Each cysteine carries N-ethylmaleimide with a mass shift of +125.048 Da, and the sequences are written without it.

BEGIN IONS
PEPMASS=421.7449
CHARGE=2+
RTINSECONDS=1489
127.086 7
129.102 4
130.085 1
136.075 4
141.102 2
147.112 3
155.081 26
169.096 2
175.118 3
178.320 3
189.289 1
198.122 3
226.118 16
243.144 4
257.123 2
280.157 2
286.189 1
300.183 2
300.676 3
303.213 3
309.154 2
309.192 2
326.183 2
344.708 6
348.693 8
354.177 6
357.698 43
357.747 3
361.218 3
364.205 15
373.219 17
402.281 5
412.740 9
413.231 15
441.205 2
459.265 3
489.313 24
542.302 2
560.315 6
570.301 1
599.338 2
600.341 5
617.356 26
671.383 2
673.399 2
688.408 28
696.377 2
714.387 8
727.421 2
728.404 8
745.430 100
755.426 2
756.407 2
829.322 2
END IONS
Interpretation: PGAQSVRK (confidence 0.99)
Mods: none | Chemical formula: C35H63N13O11 | Precursor error: -2.1 ppm | Matched intensity: 69% | Bonds covered: 7 of 7 | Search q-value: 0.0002 | Neutral mass: 841.475 Da | Specificity: one end was not made by the enzyme
Peak identities:
- 127.086: a2+
- 129.102: y1-H2O+
- 130.085: y1-NH3+
- 147.112: y1+
- 155.081: b2+
- 198.122: a3+
- 226.118: b3+
- 257.123: int GAQ
- 286.189: y2-NH3+
- 300.183: y5-H2O++
- 300.676: y5-NH3++
- 303.213: y2+
- 309.192: y5++
- 326.183: a4+
- 344.708: y6++
- 348.693: b7++
- 354.177: b4+
- 373.219: y7++
- 402.281: y3+
- 412.740: prec-H2O++
- 413.231: prec-NH3++
- 441.205: b5+
- 489.313: y4+
- 600.341: y5-NH3+
- 671.383: y6-NH3+
- 688.408: y6+
- 696.377: b7+
- 727.421: y7-H2O+
- 728.404: y7-NH3+
- 745.430: y7+

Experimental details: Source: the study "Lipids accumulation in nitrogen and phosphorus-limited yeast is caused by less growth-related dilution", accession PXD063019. The study's record names Yarrowia lipolytica and Rhodotorula toruloides. Recorded for this sample: strain: IFO0880; material: cells; method: label-free data-dependent acquisition, Orbitrap Fusion Lumos. The digesting enzyme was trypsin. Fragmentation was carried out by HCD.